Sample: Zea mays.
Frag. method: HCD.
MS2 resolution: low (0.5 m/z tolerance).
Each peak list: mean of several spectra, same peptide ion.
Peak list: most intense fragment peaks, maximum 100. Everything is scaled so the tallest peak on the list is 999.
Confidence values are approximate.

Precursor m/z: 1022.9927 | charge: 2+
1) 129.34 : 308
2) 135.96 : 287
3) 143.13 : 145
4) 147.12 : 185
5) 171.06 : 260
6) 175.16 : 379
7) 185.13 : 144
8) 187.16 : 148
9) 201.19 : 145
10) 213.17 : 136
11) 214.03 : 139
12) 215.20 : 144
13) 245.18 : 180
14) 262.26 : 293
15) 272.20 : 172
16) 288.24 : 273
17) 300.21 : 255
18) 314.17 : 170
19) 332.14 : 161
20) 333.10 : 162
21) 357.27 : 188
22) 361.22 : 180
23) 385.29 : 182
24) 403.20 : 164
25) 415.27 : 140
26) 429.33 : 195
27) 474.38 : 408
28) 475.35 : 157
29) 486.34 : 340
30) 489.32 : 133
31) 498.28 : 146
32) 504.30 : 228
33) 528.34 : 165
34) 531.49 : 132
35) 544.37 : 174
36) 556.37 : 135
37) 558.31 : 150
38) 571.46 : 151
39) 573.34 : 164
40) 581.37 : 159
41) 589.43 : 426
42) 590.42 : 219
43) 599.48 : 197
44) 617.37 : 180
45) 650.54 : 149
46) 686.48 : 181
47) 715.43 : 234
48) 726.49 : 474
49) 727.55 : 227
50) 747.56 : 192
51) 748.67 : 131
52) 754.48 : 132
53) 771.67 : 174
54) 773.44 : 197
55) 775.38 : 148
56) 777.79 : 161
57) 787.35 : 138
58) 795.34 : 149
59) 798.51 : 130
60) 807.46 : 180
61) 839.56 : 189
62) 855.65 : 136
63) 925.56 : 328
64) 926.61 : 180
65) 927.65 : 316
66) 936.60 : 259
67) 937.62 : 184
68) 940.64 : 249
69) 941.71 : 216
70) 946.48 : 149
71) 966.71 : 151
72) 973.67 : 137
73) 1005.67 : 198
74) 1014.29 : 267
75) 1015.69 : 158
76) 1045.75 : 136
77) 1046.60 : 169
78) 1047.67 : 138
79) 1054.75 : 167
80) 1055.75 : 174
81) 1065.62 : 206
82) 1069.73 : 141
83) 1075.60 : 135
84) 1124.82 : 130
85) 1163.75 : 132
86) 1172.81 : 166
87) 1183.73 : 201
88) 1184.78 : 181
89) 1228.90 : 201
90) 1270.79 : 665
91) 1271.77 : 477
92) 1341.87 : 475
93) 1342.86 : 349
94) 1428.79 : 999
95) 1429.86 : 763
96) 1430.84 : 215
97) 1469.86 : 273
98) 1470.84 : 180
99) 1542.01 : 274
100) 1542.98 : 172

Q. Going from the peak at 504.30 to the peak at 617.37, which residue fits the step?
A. A gap of 113.07 fits leucine or isoleucine (L/I), residue mass 113.08.

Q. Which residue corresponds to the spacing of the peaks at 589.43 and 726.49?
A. Difference 137.06, in line with histidine (H) (residue mass 137.06).

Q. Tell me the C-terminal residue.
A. R = arginine.

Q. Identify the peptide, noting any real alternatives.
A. TSEDALSASENTLHDIVSR 99%

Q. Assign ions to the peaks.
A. 175.16 [y1+] | 262.26 [y2+] | 361.22 [y3+] | 474.38 [y4+] | 589.43 [y5+] | 726.49 [y6+] | 839.56 [y7+] | 940.64 [y8+] | 1054.75 [y9+] | 1183.73 [y10+] | 1270.79 [y11+] | 1341.87 [y12+] | 1428.79 [y13+] | 1542.01 [y14+] | 771.67 [y14++] | 504.30 [b5+] | 617.37 [b6+] | 775.38 [b8+] | 245.18 [y2-NH3+] | 571.46 [y5-H2O+] | 300.21 [b3-H2O+] | 415.27 [b4-H2O+] | 486.34 [b5-H2O+] | 686.48 [b7-H2O+] | 1014.29 [precursor-H2O++] | 475.35 [y4+ 13C] | 590.42 [y5+ 13C] | 727.55 [y6+ 13C] | 1184.78 [y10+ 13C] | 1271.77 [y11+ 13C] | 1342.86 [y12+ 13C] | 1429.86 [y13+ 13C] | 1542.98 [y14+ 13C]